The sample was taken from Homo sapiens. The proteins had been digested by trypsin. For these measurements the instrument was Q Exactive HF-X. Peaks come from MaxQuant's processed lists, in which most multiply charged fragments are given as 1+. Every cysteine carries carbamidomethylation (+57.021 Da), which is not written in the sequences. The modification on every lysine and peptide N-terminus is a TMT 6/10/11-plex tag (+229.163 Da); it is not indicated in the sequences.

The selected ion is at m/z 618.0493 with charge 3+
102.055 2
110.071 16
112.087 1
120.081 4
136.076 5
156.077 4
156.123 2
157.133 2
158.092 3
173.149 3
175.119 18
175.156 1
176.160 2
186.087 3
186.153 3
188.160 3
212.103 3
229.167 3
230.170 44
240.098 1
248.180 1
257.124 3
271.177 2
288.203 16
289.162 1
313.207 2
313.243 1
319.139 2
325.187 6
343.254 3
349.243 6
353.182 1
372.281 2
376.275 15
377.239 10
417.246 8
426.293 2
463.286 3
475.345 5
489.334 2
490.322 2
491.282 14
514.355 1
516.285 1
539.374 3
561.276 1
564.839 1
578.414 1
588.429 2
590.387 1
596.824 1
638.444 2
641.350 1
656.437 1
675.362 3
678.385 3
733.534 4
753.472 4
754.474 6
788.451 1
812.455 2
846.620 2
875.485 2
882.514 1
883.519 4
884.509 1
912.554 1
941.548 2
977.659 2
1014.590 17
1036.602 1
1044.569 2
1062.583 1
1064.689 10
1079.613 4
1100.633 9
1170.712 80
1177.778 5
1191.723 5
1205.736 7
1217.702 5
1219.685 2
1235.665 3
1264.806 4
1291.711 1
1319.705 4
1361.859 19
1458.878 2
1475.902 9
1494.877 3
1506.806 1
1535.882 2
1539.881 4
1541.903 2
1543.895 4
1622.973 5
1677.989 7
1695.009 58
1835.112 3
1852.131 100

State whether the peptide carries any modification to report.
Negative.

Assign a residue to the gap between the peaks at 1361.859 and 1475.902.
The spacing of 114.043 matches asparagine (N), whose residue mass is 114.043.

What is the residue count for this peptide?
10 residues in total.

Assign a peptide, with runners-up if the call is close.
  FNPSISMIKK [99%]

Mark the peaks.
120.081 immonium F; 230.170 whole tag; 349.243 a1; 376.275 y1; 377.239 b1; 463.286 a2; 489.334 y4++; 491.282 b2; 675.362 b4; 733.534 y2; 788.451 b5; 846.620 y3; 875.485 b6; 977.659 y4; 1064.689 y5; 1177.778 y6; 1264.806 y7; 1361.859 y8; 1475.902 y9; 1852.131 precursor

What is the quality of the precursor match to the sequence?
Error 0.0 ppm vs. calculated m/z 618.0493.

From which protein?
Cullin-2 (CUL2, Q13617), residues 711 to 720.

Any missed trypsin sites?
1 missed, following K9.

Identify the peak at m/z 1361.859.
Identity of m/z 1361.859: y8 - the last 8 residues (PSISMIKK), charge 1+.